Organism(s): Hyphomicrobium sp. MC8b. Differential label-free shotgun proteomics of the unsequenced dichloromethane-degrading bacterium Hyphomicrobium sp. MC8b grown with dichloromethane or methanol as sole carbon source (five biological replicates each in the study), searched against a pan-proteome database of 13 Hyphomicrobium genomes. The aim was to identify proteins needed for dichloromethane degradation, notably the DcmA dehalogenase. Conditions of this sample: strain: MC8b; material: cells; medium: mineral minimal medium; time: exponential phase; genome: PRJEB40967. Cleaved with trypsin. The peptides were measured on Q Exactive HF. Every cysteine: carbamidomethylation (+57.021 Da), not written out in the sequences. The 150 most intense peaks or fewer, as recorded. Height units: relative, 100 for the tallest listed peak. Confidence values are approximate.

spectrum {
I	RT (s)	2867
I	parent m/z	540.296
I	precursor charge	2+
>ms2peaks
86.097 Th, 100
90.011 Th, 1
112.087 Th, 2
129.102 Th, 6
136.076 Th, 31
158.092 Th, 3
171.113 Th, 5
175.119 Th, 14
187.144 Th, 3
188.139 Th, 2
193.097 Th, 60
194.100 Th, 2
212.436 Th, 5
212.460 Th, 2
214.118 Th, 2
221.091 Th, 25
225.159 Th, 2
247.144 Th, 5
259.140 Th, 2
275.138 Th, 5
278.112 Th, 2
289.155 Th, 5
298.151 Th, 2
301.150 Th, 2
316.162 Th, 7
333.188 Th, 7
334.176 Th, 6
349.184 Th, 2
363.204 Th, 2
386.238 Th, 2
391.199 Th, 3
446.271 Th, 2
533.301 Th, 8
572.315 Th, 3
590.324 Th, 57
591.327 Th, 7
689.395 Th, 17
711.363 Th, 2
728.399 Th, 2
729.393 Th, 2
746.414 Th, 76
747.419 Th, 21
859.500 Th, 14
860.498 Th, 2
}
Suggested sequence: GYIGVGSLGTR
Confidence: 99%
PTMs: none | Molecular formula: C47H78N14O15 | Theoretical neutral mass: 1078.5771 Da | Matched intensity: 91% | Bond coverage: 8 of 10 | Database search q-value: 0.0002 | Precursor neutral mass: 1078.577 Da | Order not fixed by the main ion series: G1-Y2, G9-T10
Explained peaks: 86.097 -> Imm-L/I, 112.087 -> Imm-R-NH3, 136.076 -> Imm-Y, 158.092 -> y1-NH3, 171.113 -> int(IG), 175.119 -> y1, 193.097 -> a2, 194.100 -> a2+i, 214.118 -> int(GVG), 221.091 -> b2, 259.140 -> y2-NH3, 301.150 -> int(GVGS), 316.162 -> b3-H2O, 333.188 -> y3, 334.176 -> b3, 363.204 -> a4, 391.199 -> b4, 446.271 -> y4, 533.301 -> y5, 572.315 -> y6-H2O, 590.324 -> y6, 591.327 -> y6+i, 689.395 -> y7, 728.399 -> y8-H2O, 729.393 -> b8-H2O, 746.414 -> y8, 747.419 -> y8+i, 859.500 -> y9, 860.498 -> y9+i